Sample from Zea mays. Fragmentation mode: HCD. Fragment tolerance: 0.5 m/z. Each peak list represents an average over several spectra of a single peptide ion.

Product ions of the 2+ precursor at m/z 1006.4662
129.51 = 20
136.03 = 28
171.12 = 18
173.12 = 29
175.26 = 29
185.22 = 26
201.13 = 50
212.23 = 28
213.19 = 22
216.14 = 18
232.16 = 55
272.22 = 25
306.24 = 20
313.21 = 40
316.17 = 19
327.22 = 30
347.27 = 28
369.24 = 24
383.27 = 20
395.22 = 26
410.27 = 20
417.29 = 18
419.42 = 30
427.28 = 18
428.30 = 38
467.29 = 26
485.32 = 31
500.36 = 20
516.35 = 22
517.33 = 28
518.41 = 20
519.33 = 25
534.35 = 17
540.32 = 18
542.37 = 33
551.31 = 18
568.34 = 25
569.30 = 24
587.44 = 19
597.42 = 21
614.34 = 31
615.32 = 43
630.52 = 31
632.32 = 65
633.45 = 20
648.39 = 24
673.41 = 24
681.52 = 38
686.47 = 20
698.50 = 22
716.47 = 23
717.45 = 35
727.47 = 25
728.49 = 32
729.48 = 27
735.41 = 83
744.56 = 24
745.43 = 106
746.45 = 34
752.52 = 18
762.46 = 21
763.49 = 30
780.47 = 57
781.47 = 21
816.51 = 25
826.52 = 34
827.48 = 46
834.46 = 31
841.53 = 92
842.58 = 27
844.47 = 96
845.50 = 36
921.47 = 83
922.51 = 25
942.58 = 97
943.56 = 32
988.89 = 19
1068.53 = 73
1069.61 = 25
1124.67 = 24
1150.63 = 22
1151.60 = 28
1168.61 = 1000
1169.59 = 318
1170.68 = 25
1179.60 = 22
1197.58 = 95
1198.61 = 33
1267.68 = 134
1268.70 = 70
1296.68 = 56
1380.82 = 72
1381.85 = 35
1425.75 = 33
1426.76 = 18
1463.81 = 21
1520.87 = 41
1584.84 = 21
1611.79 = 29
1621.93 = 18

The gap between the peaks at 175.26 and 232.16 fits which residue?
Delta = 56.90; match: glycine (G) (residue mass 57.02).

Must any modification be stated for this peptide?
Yes, list oxidation on M6.

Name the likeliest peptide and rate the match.
DPNTGM(ox)LVPETPAMFYGR (0.99)

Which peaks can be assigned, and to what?
175.26 -> y1 | 232.16 -> y2 | 395.22 -> y3 | 542.37 -> y4 | 673.41 -> y5 | 744.56 -> y6 | 841.53 -> y7 | 942.58 -> y8 | 1168.61 -> y10 | 1267.68 -> y11 | 1380.82 -> y12 | 1584.84 -> y14 | 213.19 -> b2 | 327.22 -> b3 | 428.30 -> b4 | 485.32 -> b5 | 632.32 -> b6 | 745.43 -> b7 | 844.47 -> b8 | 1268.70 -> b12 | 1150.63 -> y10-H2O | 1151.60 -> y10-NH3 | 410.27 -> b4-H2O | 467.29 -> b5-H2O | 614.34 -> b6-H2O | 615.32 -> b6-NH3 | 728.49 -> b7-NH3 | 826.52 -> b8-H2O | 827.48 -> b8-NH3 | 185.22 -> a2 | 717.45 -> a7 | 816.51 -> a8 | 633.45 -> b6 iso1 | 746.45 -> b7 iso1 | 842.58 -> y7 iso1 | 845.50 -> b8 iso1 | 943.56 -> y8 iso1 | 1169.59 -> y10 iso1 | 1381.85 -> y12 iso1

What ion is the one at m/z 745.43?
That's b7 at m/z 745.43, in other words the first 7 residues (DPNTGML), charge 1+.

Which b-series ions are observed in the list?
b2, b3, b4, b5, b6, b7, b8 and b12.